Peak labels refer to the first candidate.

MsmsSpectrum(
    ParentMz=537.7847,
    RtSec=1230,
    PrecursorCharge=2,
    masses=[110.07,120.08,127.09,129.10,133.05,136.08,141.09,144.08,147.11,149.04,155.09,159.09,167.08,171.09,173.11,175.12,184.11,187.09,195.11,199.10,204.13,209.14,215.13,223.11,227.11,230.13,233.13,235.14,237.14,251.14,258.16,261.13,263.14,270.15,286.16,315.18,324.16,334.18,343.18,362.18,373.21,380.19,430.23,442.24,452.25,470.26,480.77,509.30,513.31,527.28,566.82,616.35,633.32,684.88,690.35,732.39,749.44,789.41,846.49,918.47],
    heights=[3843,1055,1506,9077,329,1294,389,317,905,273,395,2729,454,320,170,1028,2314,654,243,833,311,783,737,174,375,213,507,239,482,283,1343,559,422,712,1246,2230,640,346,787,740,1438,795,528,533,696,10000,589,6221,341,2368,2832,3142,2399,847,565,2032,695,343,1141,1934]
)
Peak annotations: -
Best candidate: not identified

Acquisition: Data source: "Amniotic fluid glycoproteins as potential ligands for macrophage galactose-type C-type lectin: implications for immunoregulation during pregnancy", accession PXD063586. Organism(s): Homo sapiens. The sample: material: amniotic fluid. Protein cleavage by trypsin. Instrument: Orbitrap Exploris 480.